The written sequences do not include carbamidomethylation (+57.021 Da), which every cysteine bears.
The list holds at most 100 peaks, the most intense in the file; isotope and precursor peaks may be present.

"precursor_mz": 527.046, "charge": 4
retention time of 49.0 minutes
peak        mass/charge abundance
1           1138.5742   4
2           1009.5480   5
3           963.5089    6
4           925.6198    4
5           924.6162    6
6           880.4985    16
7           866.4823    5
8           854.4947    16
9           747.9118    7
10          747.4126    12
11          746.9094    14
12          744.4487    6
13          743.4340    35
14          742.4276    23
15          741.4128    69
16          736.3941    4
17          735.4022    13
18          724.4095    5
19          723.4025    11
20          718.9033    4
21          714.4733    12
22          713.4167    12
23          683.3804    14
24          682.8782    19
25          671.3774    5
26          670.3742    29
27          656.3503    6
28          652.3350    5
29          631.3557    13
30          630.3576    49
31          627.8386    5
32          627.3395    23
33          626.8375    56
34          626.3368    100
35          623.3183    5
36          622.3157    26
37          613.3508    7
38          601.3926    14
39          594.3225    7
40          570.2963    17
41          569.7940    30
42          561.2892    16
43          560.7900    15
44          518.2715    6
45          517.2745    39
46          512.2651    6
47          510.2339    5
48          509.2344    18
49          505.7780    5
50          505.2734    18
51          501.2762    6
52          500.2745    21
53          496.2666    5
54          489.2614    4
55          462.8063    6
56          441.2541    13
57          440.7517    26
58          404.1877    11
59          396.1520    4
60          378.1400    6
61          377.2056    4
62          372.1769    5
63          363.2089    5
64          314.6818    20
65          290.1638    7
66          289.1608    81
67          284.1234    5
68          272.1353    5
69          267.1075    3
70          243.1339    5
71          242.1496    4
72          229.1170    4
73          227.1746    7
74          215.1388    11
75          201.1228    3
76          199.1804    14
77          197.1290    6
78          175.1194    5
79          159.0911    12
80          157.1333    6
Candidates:
- KIEELGAILEEHLILDNR	99%
Calculated mass: 2104.1528 Da
Share of listed intensity explained: 81%
Bonds covered: 14 of 17
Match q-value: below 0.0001
Protein: Spectrin alpha chain (NEZAVI_LOCUS11186, A0A9P0HHY6)
Location: 2213-2230
What each peak is: 175.12 y1, 199.18 int IL-CO, 201.12 int LD-CO, 215.14 int IE-CO, 227.17 int IL, 229.12 int LD, 242.15 int LGA, 243.13 int IE, 267.11 int EH, 272.14 y2-NH3, 289.16 y2, 290.16 y2 iso1, 372.18 int IEE, 378.14 int EEH-H2O, 396.15 int EEH, 404.19 y3, 440.75 y7 2+, 441.25 y7 2+ iso1, 496.27 y8-H2O 2+, 500.27 b4, 501.28 b4 iso1, 505.27 y8 2+, 505.78 y8 2+ iso1, 509.23 int LEEH, 510.23 int LEEH iso1, 517.27 y4, 560.79 y9-H2O 2+, 561.29 y9-H2O 2+ iso1, 569.79 y9 2+, 570.30 y9 2+ iso1, 613.35 b5, 626.34 y10 2+, 626.84 y10 2+ iso1, 627.34 y10 2+ iso2, 627.84 y10 2+ iso3, 630.36 y5, 631.36 y5 iso1, 670.37 b6, 671.38 b6 iso1, 682.88 y11 2+, 683.38 y11 2+ iso1, 713.42 a7, 723.40 b7-H2O, 724.41 b7-H2O iso1, 741.41 b7, 743.43 y6, 746.91 y13 2+, 747.41 y13 2+ iso1, 747.91 y13 2+ iso2, 854.49 b8, 880.50 y7, 1009.55 y8, 1138.57 y9

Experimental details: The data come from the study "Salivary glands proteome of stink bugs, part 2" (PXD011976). The sample was obtained from Nezara viridula. Sample details: material: salivary glands; sex and stage: mature female; extract: soluble protein extract, trypsin digest. The proteins had been digested by trypsin. Instrument for these spectra: Q Exactive Plus.